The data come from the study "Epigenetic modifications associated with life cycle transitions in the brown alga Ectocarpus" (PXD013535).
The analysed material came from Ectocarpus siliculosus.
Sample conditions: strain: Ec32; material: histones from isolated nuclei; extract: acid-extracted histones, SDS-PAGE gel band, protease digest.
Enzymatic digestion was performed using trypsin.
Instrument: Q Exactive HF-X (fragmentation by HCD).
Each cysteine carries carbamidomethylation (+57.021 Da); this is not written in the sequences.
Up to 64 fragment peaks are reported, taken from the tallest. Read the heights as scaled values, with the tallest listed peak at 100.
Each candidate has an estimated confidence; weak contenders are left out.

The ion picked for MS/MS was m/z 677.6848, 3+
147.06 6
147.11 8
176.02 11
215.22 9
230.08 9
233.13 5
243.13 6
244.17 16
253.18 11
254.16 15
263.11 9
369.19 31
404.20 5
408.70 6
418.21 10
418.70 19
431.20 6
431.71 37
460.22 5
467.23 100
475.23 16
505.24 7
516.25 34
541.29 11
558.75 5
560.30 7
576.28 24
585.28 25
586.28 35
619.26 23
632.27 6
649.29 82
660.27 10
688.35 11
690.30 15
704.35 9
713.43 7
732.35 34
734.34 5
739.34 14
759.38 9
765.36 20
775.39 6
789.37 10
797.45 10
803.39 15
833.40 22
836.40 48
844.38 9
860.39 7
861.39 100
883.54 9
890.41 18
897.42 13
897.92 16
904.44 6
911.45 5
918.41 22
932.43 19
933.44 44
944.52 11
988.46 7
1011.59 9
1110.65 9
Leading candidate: KLAANADLFVNDAFGTAHR
Confidence: good
Elemental formula: C90H139N27O27 | Error: -0.4 ppm | Explained intensity: 5% | Cleavages seen: 6 of 18 | Species: Ectocarpus siliculosus | Order not shown by the fragments: K1-L8, N11-D12, G15-R19
Assignments: y5 = 541.29 | y6 = 688.35 | y7 = 759.38 | y9 = 988.46 | b8 = 797.45 | b9 = 944.52